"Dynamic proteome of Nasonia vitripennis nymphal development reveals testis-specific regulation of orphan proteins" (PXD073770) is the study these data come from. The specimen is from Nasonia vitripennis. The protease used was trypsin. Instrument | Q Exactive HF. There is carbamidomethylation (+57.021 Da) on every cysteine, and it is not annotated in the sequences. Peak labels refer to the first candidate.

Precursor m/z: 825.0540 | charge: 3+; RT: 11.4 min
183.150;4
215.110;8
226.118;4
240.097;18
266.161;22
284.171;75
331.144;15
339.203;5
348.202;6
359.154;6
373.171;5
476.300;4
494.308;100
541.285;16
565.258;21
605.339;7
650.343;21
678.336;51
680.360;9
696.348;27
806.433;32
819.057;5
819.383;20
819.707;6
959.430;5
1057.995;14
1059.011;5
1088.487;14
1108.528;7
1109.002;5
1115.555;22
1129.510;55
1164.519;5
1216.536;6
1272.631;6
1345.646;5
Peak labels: y9 (1129.510); y9²⁺ (565.258); y17²⁺ (1057.995); y18²⁺ +T (1108.528); b3 +(ac)-SQT (359.154); b8 (959.430); b9 +E (1088.487); b10 +Q (1216.536); y3-NH3 (373.171); b2-H2O (240.097); p-H2O³⁺ (819.057); p-NH3³⁺ (819.383)
Putative IDs:
1) (ac)-SQTDQTKQEQKPQEQEQQDK (0.90)
PTMs: acetylation on the N-terminus
Calculated monoisotopic mass: 2472.1365 Da
Error: +1.5 ppm
Source protein: Carboxylesterase type B domain-containing protein (100121165, A0A7M7G691)
Residues: 2-21
Order not shown by the fragments: S1-Q2, D4-Q8, P12-K20